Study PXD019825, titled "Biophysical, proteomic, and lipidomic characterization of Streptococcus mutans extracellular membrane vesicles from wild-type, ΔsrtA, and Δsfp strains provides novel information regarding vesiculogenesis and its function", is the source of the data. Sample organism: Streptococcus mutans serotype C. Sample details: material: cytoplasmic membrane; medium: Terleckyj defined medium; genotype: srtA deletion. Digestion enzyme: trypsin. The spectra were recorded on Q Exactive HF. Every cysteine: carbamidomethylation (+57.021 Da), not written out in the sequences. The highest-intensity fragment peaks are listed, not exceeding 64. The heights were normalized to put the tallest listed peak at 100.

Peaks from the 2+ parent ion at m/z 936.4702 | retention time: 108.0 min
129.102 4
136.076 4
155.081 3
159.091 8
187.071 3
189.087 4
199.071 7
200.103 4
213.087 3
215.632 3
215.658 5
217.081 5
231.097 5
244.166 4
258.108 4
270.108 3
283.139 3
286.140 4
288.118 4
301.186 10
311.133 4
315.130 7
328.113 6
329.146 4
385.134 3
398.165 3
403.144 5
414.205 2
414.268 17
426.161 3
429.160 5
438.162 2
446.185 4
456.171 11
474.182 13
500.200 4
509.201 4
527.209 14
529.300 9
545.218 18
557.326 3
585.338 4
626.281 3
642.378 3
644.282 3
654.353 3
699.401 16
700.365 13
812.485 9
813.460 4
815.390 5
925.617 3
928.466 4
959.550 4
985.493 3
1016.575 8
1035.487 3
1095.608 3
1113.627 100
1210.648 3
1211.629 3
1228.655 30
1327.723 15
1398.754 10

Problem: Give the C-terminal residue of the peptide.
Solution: It is lysine (K).

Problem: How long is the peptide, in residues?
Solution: The peptide has 19 residues.

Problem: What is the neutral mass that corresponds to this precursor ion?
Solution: It comes to 1870.926 Da, via (m/z − 1.00728) × 2.

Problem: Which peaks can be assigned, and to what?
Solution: 129.102 y1-H2O+, 155.081 int(PG), 187.071 int(EG), 189.087 a2+, 199.071 b2-H2O+, 200.103 int(GAA), 213.087 int(DP), 217.081 b2+, 231.097 int(TE), 244.166 y2+, 258.108 int(EGA), 270.108 int(DPG), 286.140 int(AVD), 288.118 int(TEG), 301.186 y3+, 328.113 b3-H2O+, 329.146 int(EGAA), 385.134 b4-H2O+, 403.144 b4+, 414.268 y4+, 446.185 a5+, 456.171 b5-H2O+, 474.182 b5+, 527.209 b6-H2O+, 529.300 y5+, 545.218 b6+, 585.338 int(PGFLGL), 626.281 b7-H2O+, 642.378 y6+, 644.282 b7+, 699.401 y7+, 812.485 y8+, 959.550 y9+, 1016.575 y10+, 1095.608 y11-H2O+, 1113.627 y11+, 1210.648 y12-H2O+, 1211.629 y12-NH3+, 1228.655 y12+, 1327.723 y13+, 1398.754 y14+

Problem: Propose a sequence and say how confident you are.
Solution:
* DTEGAAVDPGFLGLDIGPK (0.99)

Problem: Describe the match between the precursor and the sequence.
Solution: The error is -2.9 ppm, given a calculated m/z of 936.4729.

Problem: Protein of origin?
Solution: Phosphoglycerate kinase (pgk, Q8DVV2), residues 284 to 302.

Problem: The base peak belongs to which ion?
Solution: m/z 1113.627, ion y11+, the last 11 residues (PGFLGLDIGPK), charge 1+.